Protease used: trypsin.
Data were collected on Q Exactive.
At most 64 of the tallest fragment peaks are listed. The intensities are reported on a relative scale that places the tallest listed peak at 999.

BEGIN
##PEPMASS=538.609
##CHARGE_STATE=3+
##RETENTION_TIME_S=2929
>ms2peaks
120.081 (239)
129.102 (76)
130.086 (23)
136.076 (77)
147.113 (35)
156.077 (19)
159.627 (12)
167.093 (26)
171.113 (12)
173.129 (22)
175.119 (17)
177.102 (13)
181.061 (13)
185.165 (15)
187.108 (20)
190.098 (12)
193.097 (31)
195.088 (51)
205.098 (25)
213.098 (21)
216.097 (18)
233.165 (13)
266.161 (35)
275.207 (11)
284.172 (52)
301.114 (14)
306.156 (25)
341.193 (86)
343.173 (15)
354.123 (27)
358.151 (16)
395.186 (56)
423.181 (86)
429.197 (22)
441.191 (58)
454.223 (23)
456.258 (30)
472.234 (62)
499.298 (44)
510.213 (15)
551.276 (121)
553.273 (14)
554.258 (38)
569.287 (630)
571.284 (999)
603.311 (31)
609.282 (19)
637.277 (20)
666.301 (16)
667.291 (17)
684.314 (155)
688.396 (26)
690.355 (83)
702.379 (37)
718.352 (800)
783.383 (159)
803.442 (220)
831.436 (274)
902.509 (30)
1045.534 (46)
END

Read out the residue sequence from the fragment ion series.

Converting the precursor at m/z 538.609 (3+) to neutral mass gives 1612.805 Da.

From the C-terminus, the y series, with water plus one proton (19.018) as its origin:
y1 147.113: +128.095 = K
y2 284.172: +137.059 = H
y3 341.193: +57.021 = G
y4 472.234: +131.041 = M
y5 569.287: +97.053 = P
y6 684.314: +115.027 = D
y7 783.383: +99.069 = V
Difference between MH+ and the last y ion: 830.43 = an unresolved gap

From the N-terminus, the b series, with one proton (1.007) as its origin:
b? 343.173: +342.166 = possibly R + W
b? 456.258: +113.085 = L/I
b? 571.284: +115.026 = D
b? 718.352: +147.068 = F
b? 831.436: +113.084 = L/I
b? 1045.534: +214.098 = possibly D + V

Sequence with mass gaps: {342.166}LDFLVDPMGHK. L stands for leucine or isoleucine, which have the same mass.

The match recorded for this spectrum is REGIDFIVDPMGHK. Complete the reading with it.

- REG: calculated 342.165, observed 342.166
The whole peptide comes to 1612.803 Da, against 1612.805 measured.

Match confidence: 99%
Assignments:
F immonium	120.081
y1-H2O	129.102
y1-NH3	130.086
y1	147.113
int. GH-CO	167.093
int. GI	171.113
int. GH	195.088
y2-H2O	266.161
y2	284.172
y3	341.193
b3	343.173
int. PMGH	423.181
y4-H2O	454.223
b4	456.258
y4	472.234
b5-H2O	553.273
b5-NH3	554.258
y5	569.287
b5	571.284
y6-H2O	666.301
y6-NH3	667.291
y6	684.314
a6	690.355
b6	718.352
y7	783.383
a7	803.442
b7	831.436
b9	1045.534